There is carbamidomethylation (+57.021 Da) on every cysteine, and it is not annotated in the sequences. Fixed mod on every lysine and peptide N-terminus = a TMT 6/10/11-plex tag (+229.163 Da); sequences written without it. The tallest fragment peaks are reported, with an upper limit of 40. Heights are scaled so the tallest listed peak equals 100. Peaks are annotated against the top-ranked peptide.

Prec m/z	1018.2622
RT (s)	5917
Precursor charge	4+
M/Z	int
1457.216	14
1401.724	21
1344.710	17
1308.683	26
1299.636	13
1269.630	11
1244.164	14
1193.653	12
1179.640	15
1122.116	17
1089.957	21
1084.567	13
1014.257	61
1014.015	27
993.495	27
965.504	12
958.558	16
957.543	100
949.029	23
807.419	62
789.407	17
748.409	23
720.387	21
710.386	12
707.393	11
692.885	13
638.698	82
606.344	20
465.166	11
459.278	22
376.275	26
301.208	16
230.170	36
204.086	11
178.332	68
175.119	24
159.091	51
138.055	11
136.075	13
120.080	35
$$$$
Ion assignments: 957.543 y14++, 638.698 y14+++, 807.419 b6+, 1014.257 precursor-NH3++++ 13C, 159.091 Imm-W, 230.170 intact tag, 120.080 Imm-F, 1014.015 precursor-NH3++++, 993.495 b7+, 1308.683 y20++, 175.119 y1+, 748.409 y17+++, 949.029 y14-NH3++, 459.278 b3+, 720.387 b5+, 606.344 b4+, 1122.116 y17++, 789.407 b6-H2O+, 301.208 b1+, 1179.640 y18++, 1457.216 y23-NH3++, 1244.164 y19++, 965.504 a7+, 1269.630 b9+
Candidate sequences: {"ASAFNSWFENAEEDLTDPVRCNSLEEIKALR": "very likely, 90%"}
Modified residues: only the fixed ones
Theoretical neutral mass: 4069.0257 Da
Intensity explained: 72%
Residues whose order the peaks leave open: S2-A3, F8-E9, N10-A11, L15-D17, P18-L30

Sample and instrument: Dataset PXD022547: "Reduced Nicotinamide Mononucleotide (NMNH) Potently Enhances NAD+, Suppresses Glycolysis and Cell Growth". The sample analysed here came from Homo sapiens. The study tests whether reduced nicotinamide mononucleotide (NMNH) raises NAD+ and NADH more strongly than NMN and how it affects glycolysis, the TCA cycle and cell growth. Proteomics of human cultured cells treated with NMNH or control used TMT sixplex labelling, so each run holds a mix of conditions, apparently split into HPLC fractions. The sample: material: cultured cells. Peptides were generated by digestion with trypsin. The measurements used Orbitrap Fusion Lumos as the mass spectrometer and HCD for fragmentation.